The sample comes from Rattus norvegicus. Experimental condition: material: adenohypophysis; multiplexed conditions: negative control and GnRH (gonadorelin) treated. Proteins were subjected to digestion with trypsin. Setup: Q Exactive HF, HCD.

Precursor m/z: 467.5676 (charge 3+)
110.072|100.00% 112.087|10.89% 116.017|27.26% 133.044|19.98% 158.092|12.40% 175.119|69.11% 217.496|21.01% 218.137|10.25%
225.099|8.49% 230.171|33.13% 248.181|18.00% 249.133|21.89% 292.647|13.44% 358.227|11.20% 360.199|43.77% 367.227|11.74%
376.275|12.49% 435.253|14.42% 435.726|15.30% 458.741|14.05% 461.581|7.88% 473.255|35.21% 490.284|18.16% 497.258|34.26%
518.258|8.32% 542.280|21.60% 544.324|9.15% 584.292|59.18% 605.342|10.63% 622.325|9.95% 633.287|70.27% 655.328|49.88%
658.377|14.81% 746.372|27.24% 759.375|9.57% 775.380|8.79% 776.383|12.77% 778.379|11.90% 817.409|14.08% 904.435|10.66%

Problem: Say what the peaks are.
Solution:
175.119 y1 +R
360.199 y3 +GQ
497.258 y4 +H
249.133 y4^2
584.292 y5 +S
292.647 y5^2
655.328 y6 +A
358.227 b1 +[+229.1629]-Q
473.255 b2 +D
633.287 b3 +C[+57.0215]
746.372 b4 +L
817.409 b5 +A
904.435 b6 +S
158.092 y1-17
225.099 internal SH
110.072 imm(H)
112.087 imm(R-17)
133.044 imm(C(cam))
230.171 whole tag

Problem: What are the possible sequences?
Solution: [+229.1629]-QDC[+57.0215]LASHGQR
Reliability: 99%